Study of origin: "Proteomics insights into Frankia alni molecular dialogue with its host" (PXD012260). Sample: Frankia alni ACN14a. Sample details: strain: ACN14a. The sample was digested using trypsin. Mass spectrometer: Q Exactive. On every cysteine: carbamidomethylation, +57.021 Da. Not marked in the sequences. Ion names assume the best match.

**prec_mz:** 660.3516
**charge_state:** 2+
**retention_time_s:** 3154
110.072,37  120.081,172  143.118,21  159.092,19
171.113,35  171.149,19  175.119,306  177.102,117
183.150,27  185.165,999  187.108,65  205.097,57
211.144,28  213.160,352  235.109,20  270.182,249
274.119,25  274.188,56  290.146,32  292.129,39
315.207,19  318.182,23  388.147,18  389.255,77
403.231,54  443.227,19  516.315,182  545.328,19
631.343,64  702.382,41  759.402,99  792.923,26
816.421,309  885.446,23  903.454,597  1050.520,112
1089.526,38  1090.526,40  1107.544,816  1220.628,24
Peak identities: y1 +R = 175.119, y2 +D = 290.146, y3 +L = 403.231, y4 +I = 516.315, y5 +D = 631.343, y6 +A = 702.382, y7 +G = 759.402, y8 +G = 816.421, y9 +S = 903.454, y10 +F = 1050.520, y11 +G = 1107.544, y12 +I = 1220.628, b2 +VI = 213.160, b3 +G = 270.182, y9-H2O = 885.446, y9-H2O++ = 443.227, y11-H2O = 1089.526, y11-NH3 = 1090.526, a2 = 185.165, internal IG-CO = 143.118, internal IG = 171.113, internal GF-CO = 177.102, internal GF = 205.097, internal FS = 235.109, internal GFS-H2O = 274.119, internal GFS = 292.129, internal IGF = 318.182, imm F = 120.081
Best candidate: VIGFSGGADILDR
Posterior probability: 99%
Modified residues: none
Chemical formula: C58H94N16O19
Mass error: +0.4 ppm
Share of listed intensity explained: 92%
Backbone bonds with an ion: 12 of 12
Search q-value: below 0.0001
Precursor neutral mass: 1318.689 Da